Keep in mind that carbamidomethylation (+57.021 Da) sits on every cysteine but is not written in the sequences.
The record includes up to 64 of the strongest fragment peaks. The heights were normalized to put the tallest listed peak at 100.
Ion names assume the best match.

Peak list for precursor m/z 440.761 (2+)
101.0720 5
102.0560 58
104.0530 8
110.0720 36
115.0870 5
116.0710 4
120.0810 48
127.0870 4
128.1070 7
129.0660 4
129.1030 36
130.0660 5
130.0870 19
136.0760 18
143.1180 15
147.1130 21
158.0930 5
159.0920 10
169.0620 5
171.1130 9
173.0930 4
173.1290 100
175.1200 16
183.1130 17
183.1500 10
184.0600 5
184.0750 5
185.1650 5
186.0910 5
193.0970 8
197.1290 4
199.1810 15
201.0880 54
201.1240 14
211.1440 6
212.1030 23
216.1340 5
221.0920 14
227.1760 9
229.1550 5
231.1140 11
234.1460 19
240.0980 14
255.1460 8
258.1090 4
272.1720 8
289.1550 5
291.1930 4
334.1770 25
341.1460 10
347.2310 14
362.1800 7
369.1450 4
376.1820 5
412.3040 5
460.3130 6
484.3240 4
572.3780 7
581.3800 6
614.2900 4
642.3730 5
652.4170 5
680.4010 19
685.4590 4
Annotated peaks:
y1-H2O	129.1030
y1-NH3	130.0870
imm(Y)	136.0760
y1	147.1130
a2	173.1290
b2-H2O	183.1130
b2	201.1240
y2-H2O	216.1340
y2	234.1460
LGY internal	334.1770
y3	347.2310
y4	460.3130
y6	680.4010
Possible identities: {"SLGYLLSK": 0.99}
Chemical formula: C41H69N9O12
Monoisotopic mass: 879.5066 Da
Bond coverage: 5 of 7
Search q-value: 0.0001
From protein: Exosome complex exonuclease Rrp6 (NCU02256, Q7S5A8)
Residues: 343-350
Neutral mass: 879.507 Da
Residues the ladder does not order: S1-L2, G3-Y4

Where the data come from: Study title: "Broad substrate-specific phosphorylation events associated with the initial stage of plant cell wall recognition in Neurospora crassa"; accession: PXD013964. The sample originates from Neurospora crassa. Recorded for this sample: strain: FGSC 2489; genotype: wild type; medium: Vogel's salts, pre-grown on 2% sucrose; treatment: D-xylose; dose: 2 mM; time: 2 minute. The peptides come from proteins digested with trypsin. Spectra were acquired on Q Exactive.